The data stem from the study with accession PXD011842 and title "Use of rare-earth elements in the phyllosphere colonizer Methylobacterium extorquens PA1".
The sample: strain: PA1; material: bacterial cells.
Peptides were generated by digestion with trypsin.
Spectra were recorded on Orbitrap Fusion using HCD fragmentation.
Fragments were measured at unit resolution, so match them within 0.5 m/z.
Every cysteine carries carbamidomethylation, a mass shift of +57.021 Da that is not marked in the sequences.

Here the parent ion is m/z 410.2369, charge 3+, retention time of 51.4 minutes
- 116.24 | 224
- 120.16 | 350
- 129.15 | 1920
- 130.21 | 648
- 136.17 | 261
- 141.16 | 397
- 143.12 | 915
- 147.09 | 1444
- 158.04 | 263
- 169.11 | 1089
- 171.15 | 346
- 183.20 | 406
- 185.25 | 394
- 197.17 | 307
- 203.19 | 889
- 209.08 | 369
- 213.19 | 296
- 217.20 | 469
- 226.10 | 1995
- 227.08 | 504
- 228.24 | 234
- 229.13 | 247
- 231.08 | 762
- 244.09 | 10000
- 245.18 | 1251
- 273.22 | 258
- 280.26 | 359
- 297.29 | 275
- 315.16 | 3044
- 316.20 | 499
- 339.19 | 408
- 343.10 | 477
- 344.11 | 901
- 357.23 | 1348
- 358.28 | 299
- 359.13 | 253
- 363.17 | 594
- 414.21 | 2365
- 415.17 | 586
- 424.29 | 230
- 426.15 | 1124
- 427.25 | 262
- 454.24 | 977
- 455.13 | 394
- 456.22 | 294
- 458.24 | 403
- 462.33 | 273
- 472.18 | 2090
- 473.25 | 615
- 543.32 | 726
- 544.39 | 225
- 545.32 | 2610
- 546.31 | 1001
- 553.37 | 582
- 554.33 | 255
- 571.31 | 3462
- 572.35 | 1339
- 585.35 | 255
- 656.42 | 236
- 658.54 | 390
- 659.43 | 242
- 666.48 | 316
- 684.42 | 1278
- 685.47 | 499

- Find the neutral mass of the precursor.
  Computed: 1227.689 Da. Method: (m/z − 1.00728) × 3.

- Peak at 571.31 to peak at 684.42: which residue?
  Gap 113.11: leucine or isoleucine (L/I), residue mass 113.08.

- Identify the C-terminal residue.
  Lysine (K)

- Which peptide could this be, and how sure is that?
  {"KDLDVLMVAPK": 0.99}

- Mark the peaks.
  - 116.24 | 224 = ?
- 120.16 | 350 = ?
- 129.15 | 1920 = y1-H2O
- 130.21 | 648 = ?
- 136.17 | 261 = ?
- 141.16 | 397 = ?
- 143.12 | 915 = ?
- 147.09 | 1444 = y1
- 158.04 | 263 = ?
- 169.11 | 1089 = ?
- 171.15 | 346 = ?
- 183.20 | 406 = ?
- 185.25 | 394 = ?
- 197.17 | 307 = ?
- 203.19 | 889 = ?
- 209.08 | 369 = ?
- 213.19 | 296 = ?
- 217.20 | 469 = ?
- 226.10 | 1995 = b2-H2O or y2-H2O
- 227.08 | 504 = ?
- 228.24 | 234 = ?
- 229.13 | 247 = ?
- 231.08 | 762 = ?
- 244.09 | 10000 = y2 or b2
- 245.18 | 1251 = ?
- 273.22 | 258 = y5++
- 280.26 | 359 = ?
- 297.29 | 275 = ?
- 315.16 | 3044 = y3
- 316.20 | 499 = ?
- 339.19 | 408 = b3-H2O
- 343.10 | 477 = ?
- 344.11 | 901 = ?
- 357.23 | 1348 = b3
- 358.28 | 299 = b3 isotope
- 359.13 | 253 = ?
- 363.17 | 594 = ?
- 414.21 | 2365 = y4
- 415.17 | 586 = y4 isotope
- 424.29 | 230 = ?
- 426.15 | 1124 = ?
- 427.25 | 262 = ?
- 454.24 | 977 = b4-H2O
- 455.13 | 394 = b4-H2O isotope
- 456.22 | 294 = ?
- 458.24 | 403 = ?
- 462.33 | 273 = ?
- 472.18 | 2090 = b4
- 473.25 | 615 = b4 isotope
- 543.32 | 726 = ?
- 544.39 | 225 = ?
- 545.32 | 2610 = y5
- 546.31 | 1001 = y5 isotope
- 553.37 | 582 = ?
- 554.33 | 255 = ?
- 571.31 | 3462 = b5
- 572.35 | 1339 = b5 isotope
- 585.35 | 255 = ?
- 656.42 | 236 = ?
- 658.54 | 390 = ?
- 659.43 | 242 = ?
- 666.48 | 316 = ?
- 684.42 | 1278 = b6
- 685.47 | 499 = b6 isotope

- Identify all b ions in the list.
  b3, b4, b5 and b6.

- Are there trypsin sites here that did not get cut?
  Count: 1. Location: after K1.

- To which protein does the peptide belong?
  Ketol-acid reductoisomerase (NADP(+)) (ilvC, A9VZF3), residues 121 to 131.

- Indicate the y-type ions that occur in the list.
  y1, y3, y4 and y5.